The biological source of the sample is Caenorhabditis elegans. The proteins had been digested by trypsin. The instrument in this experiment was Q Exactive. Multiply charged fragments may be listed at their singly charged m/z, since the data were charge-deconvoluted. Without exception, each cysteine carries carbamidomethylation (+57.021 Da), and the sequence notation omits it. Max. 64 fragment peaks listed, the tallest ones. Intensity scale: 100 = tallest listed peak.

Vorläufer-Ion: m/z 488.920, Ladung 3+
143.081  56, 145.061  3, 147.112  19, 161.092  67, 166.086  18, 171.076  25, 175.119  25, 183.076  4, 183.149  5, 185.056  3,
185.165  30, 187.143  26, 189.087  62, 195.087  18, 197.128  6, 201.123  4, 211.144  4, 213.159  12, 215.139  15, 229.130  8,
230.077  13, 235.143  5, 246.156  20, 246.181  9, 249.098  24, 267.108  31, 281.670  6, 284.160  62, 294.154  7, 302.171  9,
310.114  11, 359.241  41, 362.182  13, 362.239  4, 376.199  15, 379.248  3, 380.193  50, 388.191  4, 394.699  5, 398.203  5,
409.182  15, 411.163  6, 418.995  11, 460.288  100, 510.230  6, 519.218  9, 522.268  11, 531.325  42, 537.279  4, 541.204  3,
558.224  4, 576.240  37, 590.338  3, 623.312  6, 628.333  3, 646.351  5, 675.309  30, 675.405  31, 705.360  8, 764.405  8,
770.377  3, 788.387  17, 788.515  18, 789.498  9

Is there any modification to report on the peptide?
Nope.

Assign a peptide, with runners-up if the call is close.
EHLPIDNDATIAR
How sure: almost certain

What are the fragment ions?
y(1)	175.119
y(2)-NH3	229.130
y(2)	246.156
b(2)-H2O	249.098
b(2)	267.108
y(3)	359.241
b(3)-H2O	362.182
b(3)	380.193
y(4)	460.288
y(5)	531.325
y(6)	646.351
b(6)	705.360

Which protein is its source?
Mediator of RNA polymerase II transcription subunit 1.1 (sop-3, Q9N4G4), residues 69 to 81.

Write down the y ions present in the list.
y1, y2, y3, y4, y5 and y6.